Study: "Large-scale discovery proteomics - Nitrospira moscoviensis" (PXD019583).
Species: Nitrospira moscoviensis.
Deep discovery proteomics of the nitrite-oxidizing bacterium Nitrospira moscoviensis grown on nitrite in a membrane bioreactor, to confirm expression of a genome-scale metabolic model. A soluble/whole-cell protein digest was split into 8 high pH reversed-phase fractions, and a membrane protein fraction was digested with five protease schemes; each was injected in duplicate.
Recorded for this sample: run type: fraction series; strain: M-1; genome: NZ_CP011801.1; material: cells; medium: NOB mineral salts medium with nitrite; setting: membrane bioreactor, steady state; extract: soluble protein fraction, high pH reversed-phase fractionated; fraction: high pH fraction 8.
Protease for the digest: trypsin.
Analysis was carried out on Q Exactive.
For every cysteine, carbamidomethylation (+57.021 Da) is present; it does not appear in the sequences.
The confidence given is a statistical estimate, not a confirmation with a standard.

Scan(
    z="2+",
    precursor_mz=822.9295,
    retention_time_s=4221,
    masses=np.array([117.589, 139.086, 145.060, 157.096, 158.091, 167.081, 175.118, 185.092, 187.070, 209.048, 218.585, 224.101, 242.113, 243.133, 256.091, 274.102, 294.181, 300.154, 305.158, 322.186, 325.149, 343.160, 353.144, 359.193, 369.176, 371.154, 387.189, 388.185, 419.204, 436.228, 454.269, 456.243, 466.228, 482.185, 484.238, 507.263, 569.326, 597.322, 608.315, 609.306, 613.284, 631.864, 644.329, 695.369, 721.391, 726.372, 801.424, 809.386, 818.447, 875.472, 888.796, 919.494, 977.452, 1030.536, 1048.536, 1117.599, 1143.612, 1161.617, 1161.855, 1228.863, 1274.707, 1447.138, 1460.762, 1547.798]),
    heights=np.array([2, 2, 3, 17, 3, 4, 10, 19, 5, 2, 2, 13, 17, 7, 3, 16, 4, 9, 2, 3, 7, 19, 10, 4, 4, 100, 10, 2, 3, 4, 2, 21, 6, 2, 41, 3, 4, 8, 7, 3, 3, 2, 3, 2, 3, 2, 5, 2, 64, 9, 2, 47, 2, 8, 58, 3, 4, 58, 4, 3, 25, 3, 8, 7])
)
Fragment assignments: y(1) 175.118, y(2) 322.186, y(3) 436.228, y(4) 507.263, y(5) 608.315, y(6) 721.391, y(7) 818.447, y(8) 919.494, y(9) 1048.536, y(10) 1161.617, y(11) 1274.707, y(13) 1460.762, y(14) 1547.798, b(2) 185.092, b(3) 242.113, b(4) 371.154, b(5) 484.238, b(6) 597.322, y(1)-NH3 158.091, y(2)-NH3 305.158, y(3)-NH3 419.204, y(7)-NH3 801.424, y(9)-H2O 1030.536, y(10)-H2O 1143.612, b(2)-H2O 167.081, b(3)-H2O 224.101, b(4)-H2O 353.144, b(5)-H2O 466.228, a(2) 157.096, a(4) 343.160, a(5) 456.243, a(6) 569.326, int. SG 145.060, int. GE 187.070, int. EI 243.133, int. SGE-H2O 256.091, int. SGE 274.102, int. GEI 300.154
What it could be:
1. PSGEIIETPITANFR, 99%
Calculated monoisotopic mass: 1643.8519 Da; Share of listed intensity explained: 88%; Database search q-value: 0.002; Measured neutral mass: 1643.844 Da; Order not fixed by the main ion series: none